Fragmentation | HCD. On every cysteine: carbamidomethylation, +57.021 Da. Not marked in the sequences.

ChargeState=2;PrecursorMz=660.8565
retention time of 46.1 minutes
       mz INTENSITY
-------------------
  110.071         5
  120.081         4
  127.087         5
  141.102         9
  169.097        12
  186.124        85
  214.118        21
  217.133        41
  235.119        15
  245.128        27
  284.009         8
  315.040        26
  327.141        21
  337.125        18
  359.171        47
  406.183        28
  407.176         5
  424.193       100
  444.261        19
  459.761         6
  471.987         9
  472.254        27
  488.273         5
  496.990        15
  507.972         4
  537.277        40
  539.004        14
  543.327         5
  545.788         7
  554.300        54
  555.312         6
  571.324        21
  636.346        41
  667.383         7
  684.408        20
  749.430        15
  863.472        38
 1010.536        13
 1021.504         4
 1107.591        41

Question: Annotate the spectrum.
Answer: 110.071 immonium H | 120.081 immonium F | 186.124 a2 | 214.118 b2 | 217.133 int PF-CO | 235.119 int PH | 245.128 int PF | 327.141 y3 | 359.171 int PFN | 406.183 y4-H2O | 424.193 y4 | 472.254 int PFNI | 537.277 y5 | 545.788 y10-NH3++ | 554.300 y10++ | 571.324 int PFNIV | 636.346 y6 | 684.408 int PFNIVL | 749.430 y7 | 863.472 y8 | 1010.536 y9 | 1107.591 y10

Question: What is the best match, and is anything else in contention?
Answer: NVPFNIVLPHGN
Assignment confidence: 0.99